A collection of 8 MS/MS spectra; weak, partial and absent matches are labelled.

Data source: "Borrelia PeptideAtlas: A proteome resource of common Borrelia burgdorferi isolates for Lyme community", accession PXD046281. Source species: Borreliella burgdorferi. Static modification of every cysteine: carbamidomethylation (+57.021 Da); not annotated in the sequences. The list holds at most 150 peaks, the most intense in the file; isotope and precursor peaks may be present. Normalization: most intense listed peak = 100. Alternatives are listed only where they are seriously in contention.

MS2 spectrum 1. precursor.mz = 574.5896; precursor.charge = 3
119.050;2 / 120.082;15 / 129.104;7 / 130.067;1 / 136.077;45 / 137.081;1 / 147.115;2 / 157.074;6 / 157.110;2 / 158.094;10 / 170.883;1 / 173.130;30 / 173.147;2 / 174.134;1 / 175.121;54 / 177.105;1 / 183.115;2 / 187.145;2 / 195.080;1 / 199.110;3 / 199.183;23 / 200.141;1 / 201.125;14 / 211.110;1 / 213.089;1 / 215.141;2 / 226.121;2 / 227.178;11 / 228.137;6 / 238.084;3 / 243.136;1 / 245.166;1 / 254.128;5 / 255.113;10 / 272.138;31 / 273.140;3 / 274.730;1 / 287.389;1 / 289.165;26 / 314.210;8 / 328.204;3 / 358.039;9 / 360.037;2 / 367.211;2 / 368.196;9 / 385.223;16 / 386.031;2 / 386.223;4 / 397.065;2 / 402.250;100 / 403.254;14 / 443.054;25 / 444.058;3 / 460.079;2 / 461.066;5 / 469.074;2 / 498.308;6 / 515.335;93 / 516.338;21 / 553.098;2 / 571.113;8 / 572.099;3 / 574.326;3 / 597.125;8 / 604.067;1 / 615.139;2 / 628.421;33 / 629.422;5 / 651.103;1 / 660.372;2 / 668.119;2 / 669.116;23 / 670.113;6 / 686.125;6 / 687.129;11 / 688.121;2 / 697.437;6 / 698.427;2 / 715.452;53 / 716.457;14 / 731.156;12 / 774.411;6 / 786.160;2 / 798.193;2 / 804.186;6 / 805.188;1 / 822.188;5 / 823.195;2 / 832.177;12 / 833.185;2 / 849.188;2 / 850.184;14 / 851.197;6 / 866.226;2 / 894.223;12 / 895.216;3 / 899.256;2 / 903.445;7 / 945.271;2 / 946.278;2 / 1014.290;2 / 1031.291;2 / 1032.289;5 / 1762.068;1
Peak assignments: none
Proposed peptide: no peptide assigned

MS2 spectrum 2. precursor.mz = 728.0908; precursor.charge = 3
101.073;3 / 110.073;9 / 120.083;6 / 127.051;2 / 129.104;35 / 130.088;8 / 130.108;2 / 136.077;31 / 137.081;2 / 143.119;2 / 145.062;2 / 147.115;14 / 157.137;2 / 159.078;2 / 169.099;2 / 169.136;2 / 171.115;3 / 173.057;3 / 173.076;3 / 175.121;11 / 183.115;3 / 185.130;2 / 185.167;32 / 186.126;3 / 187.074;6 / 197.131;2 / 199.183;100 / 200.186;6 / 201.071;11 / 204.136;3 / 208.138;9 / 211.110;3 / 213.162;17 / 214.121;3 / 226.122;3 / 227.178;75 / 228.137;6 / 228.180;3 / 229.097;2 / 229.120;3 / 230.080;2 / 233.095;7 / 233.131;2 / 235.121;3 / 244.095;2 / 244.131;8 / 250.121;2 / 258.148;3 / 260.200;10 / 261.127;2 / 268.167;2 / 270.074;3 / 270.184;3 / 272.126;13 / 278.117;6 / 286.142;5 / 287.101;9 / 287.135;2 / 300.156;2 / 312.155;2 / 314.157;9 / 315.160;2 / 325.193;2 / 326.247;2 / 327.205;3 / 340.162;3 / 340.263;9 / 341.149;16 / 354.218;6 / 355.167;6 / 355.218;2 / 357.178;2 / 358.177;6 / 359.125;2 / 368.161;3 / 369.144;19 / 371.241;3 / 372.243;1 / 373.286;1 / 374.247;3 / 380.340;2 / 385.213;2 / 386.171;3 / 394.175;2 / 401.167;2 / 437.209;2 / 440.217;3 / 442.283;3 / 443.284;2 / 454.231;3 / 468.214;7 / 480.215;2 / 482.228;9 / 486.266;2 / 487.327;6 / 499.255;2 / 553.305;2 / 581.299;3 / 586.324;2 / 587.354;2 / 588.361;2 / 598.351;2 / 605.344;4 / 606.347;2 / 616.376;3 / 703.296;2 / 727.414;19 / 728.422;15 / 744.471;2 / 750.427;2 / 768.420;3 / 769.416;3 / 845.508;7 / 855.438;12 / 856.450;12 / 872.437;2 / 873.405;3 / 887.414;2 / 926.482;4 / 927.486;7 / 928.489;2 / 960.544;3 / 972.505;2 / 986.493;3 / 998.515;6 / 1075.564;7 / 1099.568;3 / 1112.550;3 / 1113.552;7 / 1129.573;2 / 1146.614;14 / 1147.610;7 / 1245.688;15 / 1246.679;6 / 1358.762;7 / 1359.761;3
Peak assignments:
129.104  y1-H2O
130.088  y1-NH3
130.108  y1-H2O isotope
147.115  y1
199.183  a2
200.186  a2 isotope
227.178  b2
228.180  b2 isotope
260.200  y2
270.184  GVI internal
272.126  N(deam)GV internal
286.142  VAD internal
287.101  NN(deam)G internal
326.247  IIV internal
327.205  IVN internal
340.263  b3
357.178  ENI internal
373.286  y3
385.213  N(deam)GVI internal
386.171  VNN(deam)G internal
401.167  VADD internal
487.327  y4
616.376  y5
744.471  y6
845.508  y7
960.544  y8
1075.564  y9
1129.573  y10-NH3
1146.614  y10
1147.610  y10 isotope
1245.688  y11
1246.679  y11 isotope
1358.762  y12
1359.761  y12 isotope
Proposed peptide: IIIVNN(deam)GVIVADDTKENIIK (more likely than not, 75%); alternatively IIIVN(deam)NGVIVADDTKENIIK (less likely, 15%); alternatively IIIVNNGVIVADDTKENIIK at M+1 (less likely, 10%)

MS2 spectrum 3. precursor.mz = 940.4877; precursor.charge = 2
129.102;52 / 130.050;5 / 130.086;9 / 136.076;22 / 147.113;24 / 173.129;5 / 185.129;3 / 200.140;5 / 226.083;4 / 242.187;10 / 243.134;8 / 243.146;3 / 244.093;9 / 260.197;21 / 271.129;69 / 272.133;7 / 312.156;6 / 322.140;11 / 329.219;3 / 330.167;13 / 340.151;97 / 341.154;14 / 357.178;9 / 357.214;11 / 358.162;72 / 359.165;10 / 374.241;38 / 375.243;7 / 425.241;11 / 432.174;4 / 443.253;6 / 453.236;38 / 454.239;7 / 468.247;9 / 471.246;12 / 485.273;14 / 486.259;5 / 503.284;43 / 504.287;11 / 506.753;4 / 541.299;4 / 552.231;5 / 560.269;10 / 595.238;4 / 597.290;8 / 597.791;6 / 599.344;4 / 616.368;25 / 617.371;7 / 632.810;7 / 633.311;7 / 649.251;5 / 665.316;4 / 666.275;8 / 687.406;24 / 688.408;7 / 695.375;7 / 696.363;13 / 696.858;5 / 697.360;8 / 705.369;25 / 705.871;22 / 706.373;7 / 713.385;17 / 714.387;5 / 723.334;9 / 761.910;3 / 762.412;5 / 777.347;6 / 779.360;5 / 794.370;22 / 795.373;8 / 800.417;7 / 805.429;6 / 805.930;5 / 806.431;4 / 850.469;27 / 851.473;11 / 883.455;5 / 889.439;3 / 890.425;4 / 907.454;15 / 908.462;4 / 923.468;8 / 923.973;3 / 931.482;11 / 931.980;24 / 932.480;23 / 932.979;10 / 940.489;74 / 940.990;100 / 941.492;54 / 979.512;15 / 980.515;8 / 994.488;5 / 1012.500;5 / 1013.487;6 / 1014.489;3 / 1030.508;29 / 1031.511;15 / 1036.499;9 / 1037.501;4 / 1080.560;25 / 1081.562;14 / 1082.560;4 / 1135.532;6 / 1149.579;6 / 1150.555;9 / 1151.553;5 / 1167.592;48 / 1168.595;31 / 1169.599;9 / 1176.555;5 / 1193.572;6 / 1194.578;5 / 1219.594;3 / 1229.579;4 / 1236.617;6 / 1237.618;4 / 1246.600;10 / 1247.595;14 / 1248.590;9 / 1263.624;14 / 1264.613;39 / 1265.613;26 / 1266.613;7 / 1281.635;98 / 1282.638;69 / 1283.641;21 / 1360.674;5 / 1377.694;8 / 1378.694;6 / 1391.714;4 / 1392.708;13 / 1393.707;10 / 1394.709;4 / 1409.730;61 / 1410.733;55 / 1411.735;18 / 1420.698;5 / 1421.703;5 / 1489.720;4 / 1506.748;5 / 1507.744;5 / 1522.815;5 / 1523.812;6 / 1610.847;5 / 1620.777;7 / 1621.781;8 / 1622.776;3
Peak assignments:
129.102  y1-H2O
130.086  y1-NH3
147.113  y1
242.187  y2-H2O
243.134  a2
260.197  y2
271.129  b2
272.133  b2 isotope
329.219  KTV internal
357.178  LDQ internal
357.214  VKQ(deam) internal
485.273  y4-H2O
486.259  y4-NH3
503.284  y4
504.287  y4 isotope
599.344  b5
616.368  y5
617.371  y5 isotope
632.810  b10 2+
633.311  b10 2+ isotope
761.910  b13-H3PO4 2+
762.412  b13-H3PO4 2+ isotope
805.429  y13 2+
805.930  y13 2+ isotope
806.431  y13 2+ 2nd isotope
931.482  prec-H2O 2+
931.980  prec-NH3 2+
932.480  prec-NH3 2+ isotope
932.979  prec-NH3 2+ 2nd isotope
940.489  prec 2+
940.990  prec 2+ isotope
941.492  prec 2+ 2nd isotope
1135.532  y9-H2O
1236.617  a10
1237.618  a10 isotope
1246.600  b10-H2O
1247.595  b10-NH3
1248.590  b10-NH3 isotope
1263.624  y10-H2O
1264.613  b10
1265.613  b10 isotope
1266.613  b10 2nd isotope
1281.635  y10
1282.638  y10 isotope
1283.641  y10 2nd isotope
1360.674  b11-NH3
1377.694  b11
1378.694  b11 isotope
1522.815  b13-H3PO4
1523.812  b13-H3PO4 isotope
1620.777  b13
1621.781  b13 isotope
1622.776  b13 2nd isotope
Proposed peptide: (ac)-IDKTVKQ(deam)T(ph)NILDQIK (about even, 50%); alternatively (ac)-IDKTVKQT(ph)N(deam)ILDQIK (about even, 40%)

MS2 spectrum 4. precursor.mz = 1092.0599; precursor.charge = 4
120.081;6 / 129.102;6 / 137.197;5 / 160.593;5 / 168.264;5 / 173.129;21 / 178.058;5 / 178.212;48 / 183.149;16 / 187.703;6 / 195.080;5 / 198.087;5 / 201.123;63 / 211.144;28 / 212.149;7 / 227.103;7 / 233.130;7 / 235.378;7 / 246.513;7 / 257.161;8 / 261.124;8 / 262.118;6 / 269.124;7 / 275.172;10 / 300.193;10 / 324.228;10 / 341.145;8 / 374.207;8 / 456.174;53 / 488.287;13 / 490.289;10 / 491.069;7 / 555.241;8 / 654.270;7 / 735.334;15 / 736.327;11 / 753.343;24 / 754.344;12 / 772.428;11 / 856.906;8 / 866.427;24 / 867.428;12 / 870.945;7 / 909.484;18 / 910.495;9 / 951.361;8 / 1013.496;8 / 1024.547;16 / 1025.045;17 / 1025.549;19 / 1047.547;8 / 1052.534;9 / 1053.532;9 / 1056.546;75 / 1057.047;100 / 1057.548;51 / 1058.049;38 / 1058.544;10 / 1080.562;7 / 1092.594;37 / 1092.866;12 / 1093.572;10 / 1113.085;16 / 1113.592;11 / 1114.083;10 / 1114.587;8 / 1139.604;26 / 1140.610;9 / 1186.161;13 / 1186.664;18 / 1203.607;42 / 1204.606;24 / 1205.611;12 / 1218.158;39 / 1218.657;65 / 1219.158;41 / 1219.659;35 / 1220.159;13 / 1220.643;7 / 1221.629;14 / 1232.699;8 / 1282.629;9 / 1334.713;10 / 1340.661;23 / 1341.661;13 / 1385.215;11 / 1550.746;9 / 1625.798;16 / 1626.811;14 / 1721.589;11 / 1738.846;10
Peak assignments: none
Proposed peptide: no confident match

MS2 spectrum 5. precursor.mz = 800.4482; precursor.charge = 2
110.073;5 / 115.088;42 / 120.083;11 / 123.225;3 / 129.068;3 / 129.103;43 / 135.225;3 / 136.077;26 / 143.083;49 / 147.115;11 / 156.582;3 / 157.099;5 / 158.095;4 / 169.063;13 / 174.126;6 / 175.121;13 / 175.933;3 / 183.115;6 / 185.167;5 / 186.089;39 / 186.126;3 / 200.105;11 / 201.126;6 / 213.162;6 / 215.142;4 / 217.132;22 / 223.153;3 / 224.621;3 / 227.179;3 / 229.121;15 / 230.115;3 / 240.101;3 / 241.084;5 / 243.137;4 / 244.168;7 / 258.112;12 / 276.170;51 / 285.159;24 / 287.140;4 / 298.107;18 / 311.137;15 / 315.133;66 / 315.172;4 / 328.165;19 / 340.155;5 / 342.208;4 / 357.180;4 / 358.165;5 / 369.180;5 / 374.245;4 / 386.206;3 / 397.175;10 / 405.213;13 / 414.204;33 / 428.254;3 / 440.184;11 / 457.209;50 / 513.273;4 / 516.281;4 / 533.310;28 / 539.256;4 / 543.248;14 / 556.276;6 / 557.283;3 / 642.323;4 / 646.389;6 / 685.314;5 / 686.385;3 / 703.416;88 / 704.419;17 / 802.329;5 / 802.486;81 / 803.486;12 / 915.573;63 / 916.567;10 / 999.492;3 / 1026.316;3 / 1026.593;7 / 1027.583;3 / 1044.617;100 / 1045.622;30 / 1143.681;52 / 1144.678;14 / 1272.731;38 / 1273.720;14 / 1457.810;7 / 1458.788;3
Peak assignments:
129.103  VG-CO internal
157.099  VG internal
158.095  y1-NH3
175.121  y1
185.167  IV-CO internal
201.126  EV-CO internal
213.162  IV internal
215.142  EI-CO internal
229.121  EV internal
243.137  EI internal
276.170  y2
340.155  Q(deam)EV-H2O internal
342.208  VEI internal
358.165  Q(deam)EV internal
405.213  y3
428.254  GIKE internal
516.281  y4-NH3
533.310  y4
556.276  b5
557.283  b5 isotope
646.389  y5
685.314  b6
686.385  y6-NH3
703.416  y6
704.419  y6 isotope
802.486  y7
803.486  y7 isotope
915.573  y8
916.567  y8 isotope
1026.593  y9-H2O
1027.583  y9-NH3
1044.617  y9
1045.622  y9 isotope
1143.681  y10
1144.678  y10 isotope
1272.731  y11
1273.720  y11 isotope
1458.788  y13
Proposed peptide: (ac)-VGQ(deam)EVEIVGIKETR (highly likely, 90%)
Chemical formula: C69H118N18O25; Bonds covered: 12 of 13; Residues the ladder does not order: G2-Q3

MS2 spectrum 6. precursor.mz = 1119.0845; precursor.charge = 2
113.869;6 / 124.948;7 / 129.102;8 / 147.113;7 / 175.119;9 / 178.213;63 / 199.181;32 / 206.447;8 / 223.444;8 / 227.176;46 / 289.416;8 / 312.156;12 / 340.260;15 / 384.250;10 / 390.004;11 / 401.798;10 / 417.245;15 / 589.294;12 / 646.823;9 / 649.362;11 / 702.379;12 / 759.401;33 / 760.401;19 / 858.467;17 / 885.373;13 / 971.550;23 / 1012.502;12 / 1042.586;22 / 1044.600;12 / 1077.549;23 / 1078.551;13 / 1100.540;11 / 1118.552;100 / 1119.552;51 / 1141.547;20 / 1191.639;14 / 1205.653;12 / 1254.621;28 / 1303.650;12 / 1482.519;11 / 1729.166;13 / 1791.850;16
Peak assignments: none
Proposed peptide: none found

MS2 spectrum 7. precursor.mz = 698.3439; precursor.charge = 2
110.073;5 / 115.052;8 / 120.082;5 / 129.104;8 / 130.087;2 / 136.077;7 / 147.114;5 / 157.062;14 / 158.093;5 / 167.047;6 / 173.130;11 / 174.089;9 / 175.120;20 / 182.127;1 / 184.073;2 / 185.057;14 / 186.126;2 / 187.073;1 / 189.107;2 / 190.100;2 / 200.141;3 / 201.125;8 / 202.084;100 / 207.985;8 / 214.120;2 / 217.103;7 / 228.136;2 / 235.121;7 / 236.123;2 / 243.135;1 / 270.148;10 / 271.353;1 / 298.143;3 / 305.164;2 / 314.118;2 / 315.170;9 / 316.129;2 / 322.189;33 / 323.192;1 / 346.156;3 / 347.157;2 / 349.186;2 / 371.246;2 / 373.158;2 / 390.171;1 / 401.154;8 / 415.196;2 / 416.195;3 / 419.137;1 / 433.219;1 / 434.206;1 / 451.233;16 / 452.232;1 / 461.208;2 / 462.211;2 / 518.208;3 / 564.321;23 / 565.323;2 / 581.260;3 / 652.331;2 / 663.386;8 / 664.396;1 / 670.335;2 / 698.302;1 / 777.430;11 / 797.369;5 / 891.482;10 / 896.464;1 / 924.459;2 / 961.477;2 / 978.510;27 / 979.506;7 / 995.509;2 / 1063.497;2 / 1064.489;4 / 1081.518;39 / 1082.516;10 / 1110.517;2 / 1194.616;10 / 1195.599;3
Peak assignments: none
Proposed peptide: unassigned

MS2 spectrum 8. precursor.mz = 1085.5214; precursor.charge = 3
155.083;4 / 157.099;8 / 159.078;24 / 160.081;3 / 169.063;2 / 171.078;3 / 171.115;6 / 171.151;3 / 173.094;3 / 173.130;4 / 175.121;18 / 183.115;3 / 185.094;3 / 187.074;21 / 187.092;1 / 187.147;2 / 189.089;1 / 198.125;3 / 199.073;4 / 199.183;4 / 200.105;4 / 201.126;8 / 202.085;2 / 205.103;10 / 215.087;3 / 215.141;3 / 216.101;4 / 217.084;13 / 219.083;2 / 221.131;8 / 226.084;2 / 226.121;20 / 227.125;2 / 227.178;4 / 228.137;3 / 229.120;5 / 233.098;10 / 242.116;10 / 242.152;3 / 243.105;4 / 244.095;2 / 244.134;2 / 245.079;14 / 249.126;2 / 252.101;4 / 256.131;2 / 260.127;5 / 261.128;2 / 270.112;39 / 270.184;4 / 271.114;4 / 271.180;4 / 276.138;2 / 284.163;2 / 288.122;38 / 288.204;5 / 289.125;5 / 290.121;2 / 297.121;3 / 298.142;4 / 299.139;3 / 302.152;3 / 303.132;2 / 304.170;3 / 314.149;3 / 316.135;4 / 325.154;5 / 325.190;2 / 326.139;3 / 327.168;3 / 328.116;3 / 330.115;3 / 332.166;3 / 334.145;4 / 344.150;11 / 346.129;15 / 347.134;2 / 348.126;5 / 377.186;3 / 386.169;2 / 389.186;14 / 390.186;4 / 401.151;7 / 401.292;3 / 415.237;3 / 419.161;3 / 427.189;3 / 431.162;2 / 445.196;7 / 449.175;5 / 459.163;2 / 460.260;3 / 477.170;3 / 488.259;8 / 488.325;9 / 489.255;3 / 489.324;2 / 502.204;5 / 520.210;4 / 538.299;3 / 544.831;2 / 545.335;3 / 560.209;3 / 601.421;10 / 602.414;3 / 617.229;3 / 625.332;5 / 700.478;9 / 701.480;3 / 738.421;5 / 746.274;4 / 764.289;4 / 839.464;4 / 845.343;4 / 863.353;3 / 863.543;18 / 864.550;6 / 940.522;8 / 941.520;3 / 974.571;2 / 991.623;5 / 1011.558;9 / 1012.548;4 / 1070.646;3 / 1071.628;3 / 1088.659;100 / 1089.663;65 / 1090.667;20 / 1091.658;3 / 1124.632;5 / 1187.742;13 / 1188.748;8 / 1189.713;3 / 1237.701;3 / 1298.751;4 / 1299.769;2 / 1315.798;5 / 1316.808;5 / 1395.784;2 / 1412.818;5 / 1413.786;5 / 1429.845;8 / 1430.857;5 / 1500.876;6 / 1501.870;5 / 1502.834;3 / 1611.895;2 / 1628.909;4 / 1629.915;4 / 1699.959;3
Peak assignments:
175.121  y1
199.073  b2-NH3
216.101  b2
271.180  y2-NH3
288.204  y2
290.121  AM(ox)A internal
314.149  QAN internal
325.190  QVP internal
332.166  AM(ox)I internal
389.186  PQY internal
390.186  PQY internal isotope
401.292  y3
488.259  VPQY internal
488.325  y4
489.255  VPQY internal isotope
489.324  y4 isotope
544.831  y9 2+
545.335  y9 2+ isotope
601.421  y5
602.414  y5 isotope
700.478  y6
701.480  y6 isotope
863.543  y7
864.550  y7 isotope
974.571  y8-NH3
991.623  y8
1070.646  y9-H2O
1071.628  y9-NH3
1088.659  y9
1089.663  y9 isotope
1090.667  y9 2nd isotope
1091.658  y9 3rd isotope
1187.742  y10
1188.748  y10 isotope
1298.751  y11-NH3
1299.769  y11-NH3 isotope
1315.798  y11
1316.808  y11 isotope
1412.818  y12-NH3
1429.845  y12
1430.857  y12 isotope
1500.876  y13
1501.870  y13 isotope
1611.895  y14-NH3
1628.909  y14
1629.915  y14 isotope
1699.959  y15
Proposed peptide: TNS(ph)ILT(ph)QSAM(ox)AM(ox)IAQANQVPQYVLSLLR at M+1 (less likely, 25%); alternatively TN(deam)S(ph)ILT(ph)QSAM(ox)AM(ox)IAQANQVPQYVLSLLR (less likely, 25%); alternatively TN(deam)S(ph)ILTQS(ph)AM(ox)AM(ox)IAQANQVPQYVLSLLR (less likely, 15%); alternatively TN(deam)SILT(ph)QS(ph)AM(ox)AM(ox)IAQANQVPQYVLSLLR (less likely, 10%); alternatively something else (less likely, 25%)